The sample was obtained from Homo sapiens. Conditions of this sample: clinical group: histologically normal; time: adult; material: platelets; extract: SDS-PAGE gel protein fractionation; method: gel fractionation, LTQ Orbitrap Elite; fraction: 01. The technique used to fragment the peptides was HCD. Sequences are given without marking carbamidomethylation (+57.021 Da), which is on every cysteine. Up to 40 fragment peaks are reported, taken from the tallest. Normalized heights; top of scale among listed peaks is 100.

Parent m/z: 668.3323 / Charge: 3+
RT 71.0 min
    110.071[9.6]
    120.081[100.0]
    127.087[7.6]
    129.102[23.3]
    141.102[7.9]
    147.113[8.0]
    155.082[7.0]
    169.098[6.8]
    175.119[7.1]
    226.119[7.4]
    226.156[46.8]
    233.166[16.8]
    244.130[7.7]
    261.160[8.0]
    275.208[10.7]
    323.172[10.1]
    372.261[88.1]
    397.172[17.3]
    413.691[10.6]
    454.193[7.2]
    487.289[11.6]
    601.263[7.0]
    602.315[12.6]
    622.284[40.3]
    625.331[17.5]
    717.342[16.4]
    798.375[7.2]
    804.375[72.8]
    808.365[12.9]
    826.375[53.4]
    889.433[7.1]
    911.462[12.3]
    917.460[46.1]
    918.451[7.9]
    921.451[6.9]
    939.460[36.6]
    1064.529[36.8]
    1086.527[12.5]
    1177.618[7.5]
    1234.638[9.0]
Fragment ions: y1 +K 147.113 | y2 +K 275.208 | y3 +P 372.261 | y4 +D 487.289 | y5 +D 602.315 | y6 +D 717.342 | y7 +S 804.375 | y8 +L 917.460 | y9 +F 1064.529 | y10 +L 1177.618 | y11 +G 1234.638 | y16^2 889.433 | b2 +PA 169.098 | b3 +G 226.119 | b4 +P 323.172 | b7 +PSD 622.284 | b9 +FG 826.375 | b10 +L 939.460 | b11 +F 1086.527 | y1-18 129.102 | b9-18 808.365 | b10-18 921.451 | a2 141.102 | a9 798.375 | a10 911.462 | internal-GP-28 127.087 | internal-GP 155.082 | internal-PK 226.156 | internal-LF-28 233.166 | internal-LF 261.160 | internal-PPSD 397.172 | internal-PPSDFG 601.263 | imm F 120.081
Shortlist:
1) PAGPPSDFGLFLSDDDPKK - almost certain
Modifications: none
Monoisotopic mass: 2001.9684 Da
Precursor mass error: +3.3 ppm
Intensity explained: 92%
Species: Homo sapiens
Neutral mass: 2001.975 Da
Order not shown by the fragments: P1-A2, P5-D7